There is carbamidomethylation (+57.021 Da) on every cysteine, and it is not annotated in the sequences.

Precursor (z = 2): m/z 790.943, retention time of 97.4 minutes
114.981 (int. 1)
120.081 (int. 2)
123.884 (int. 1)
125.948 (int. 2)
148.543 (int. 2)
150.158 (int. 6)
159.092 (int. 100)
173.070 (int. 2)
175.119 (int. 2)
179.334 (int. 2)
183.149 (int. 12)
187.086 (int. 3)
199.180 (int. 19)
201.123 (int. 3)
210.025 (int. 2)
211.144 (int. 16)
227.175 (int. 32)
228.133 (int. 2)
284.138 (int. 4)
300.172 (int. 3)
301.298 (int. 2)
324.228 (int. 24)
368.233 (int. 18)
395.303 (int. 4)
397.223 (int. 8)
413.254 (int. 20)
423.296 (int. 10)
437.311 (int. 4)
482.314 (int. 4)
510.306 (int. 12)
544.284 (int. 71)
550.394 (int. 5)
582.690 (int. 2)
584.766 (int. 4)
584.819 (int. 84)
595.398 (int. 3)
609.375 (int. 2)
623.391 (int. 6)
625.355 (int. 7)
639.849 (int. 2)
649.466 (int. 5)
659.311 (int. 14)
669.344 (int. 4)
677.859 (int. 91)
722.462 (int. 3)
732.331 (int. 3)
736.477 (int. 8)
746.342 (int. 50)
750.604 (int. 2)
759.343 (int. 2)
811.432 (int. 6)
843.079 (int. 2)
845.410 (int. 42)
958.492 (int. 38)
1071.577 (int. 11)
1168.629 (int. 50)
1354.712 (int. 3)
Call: ILWPLLVSDPSGQR - secure
PTMs: none | Calculated monoisotopic mass: 1579.8722 Da | Intensity explained: 89% | From protein: Tissue factor pathway inhibitor (TFPI, A0A9L0THJ7) | Location: 257-270 | Order taken from the database: P10-Q13
Annotated peaks: 159.092 [W immonium] | 175.119 [y1] | 183.149 [int(PL-CO)] | 199.180 [a2] | 211.144 [int(PL)] | 227.175 [b2] | 284.138 [int(WP)] | 300.172 [int(LW)] | 324.228 [int(PLL)] | 397.223 [int(LWP)] | 413.254 [b3] | 423.296 [int(PLLV)] | 482.314 [a4] | 510.306 [b4] | 544.284 [y5] | 584.819 [y11++] | 595.398 [a5] | 623.391 [b5] | 625.355 [int(PLLVSD)] | 659.311 [y6] | 669.344 [y12-NH3++] | 677.859 [y12++] | 736.477 [b6] | 746.342 [y7] | 845.410 [y8] | 958.492 [y9] | 1071.577 [y10] | 1168.629 [y11] | 1354.712 [y12]

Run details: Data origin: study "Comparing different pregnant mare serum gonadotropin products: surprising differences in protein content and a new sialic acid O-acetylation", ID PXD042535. Origin (species): Equus caballus. Sample conditions: material: pregnant mare serum gonadotropin product; product: company C. Protease for the digest: trypsin. The instrument used was Q Exactive.